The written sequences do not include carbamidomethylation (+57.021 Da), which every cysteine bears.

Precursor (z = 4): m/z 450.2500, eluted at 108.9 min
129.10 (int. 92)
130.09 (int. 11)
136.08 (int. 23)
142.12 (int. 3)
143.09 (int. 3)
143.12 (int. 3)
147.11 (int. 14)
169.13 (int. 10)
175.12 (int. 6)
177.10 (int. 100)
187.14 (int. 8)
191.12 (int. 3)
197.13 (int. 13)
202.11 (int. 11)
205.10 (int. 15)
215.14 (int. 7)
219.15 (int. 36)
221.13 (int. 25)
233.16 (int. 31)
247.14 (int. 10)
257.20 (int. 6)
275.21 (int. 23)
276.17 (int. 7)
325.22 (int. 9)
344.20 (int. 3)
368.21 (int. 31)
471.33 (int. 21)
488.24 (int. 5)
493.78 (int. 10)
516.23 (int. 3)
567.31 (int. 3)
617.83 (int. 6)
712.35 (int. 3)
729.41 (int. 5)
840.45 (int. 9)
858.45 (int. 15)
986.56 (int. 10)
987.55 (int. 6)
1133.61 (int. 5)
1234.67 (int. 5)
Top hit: unknown
Observed mass: 1796.971 Da

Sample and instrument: The specimen is from Mus musculus. The sample: material: quadriceps muscle; genotype: CARM1 muscle knockout; extract: monomethyl arginine immunoaffinity enrichment. The proteins had been digested by trypsin. Note that the data were acquired on Q Exactive HF with HCD fragmentation.